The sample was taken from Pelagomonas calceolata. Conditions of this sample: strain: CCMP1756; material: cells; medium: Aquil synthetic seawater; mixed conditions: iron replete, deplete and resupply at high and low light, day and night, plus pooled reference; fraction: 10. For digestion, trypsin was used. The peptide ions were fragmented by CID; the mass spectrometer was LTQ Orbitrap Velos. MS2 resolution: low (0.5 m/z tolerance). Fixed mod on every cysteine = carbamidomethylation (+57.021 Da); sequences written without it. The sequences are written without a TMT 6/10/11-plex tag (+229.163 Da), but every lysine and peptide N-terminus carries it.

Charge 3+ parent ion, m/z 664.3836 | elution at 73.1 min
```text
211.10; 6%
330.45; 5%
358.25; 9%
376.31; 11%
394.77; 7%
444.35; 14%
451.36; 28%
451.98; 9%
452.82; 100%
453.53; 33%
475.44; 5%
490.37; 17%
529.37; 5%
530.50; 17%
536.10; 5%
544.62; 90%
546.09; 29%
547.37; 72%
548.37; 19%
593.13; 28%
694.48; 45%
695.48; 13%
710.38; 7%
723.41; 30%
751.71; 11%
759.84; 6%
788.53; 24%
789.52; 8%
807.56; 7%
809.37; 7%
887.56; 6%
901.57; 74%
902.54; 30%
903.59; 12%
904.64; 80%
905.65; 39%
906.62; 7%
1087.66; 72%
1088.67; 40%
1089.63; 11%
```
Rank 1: STELQLWPIFGNK (confidence 0.99)
Theoretical neutral mass: 1990.1293 Da
Error: -0.2 ppm
Explained intensity: 83%
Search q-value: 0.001
Source protein: Major facilitator superfamily (MFS) profile domain-containing protein (PCAL00307_LOCUS97, A0A6S8R2E0)
Stretches of unproven order: S1-Q5, F10-G11
Annotation:
y1-H2O 358.25
y1 376.31
b5++ 394.77
b6++ 451.36
y6++ 452.82
y2 490.37
b7++ 544.62
y7++ 546.09
y3 or b3 547.37
b8++ 593.13
y4 694.48
y4 isotope 695.48
y10++ or b10++ 723.41
b11++ 751.71
b5 788.53
y5 807.56
y6-NH3 887.56
b6 901.57
b6 isotope 902.54
y6 904.64
y6 isotope 905.65
b7 1087.66
b7 isotope 1088.67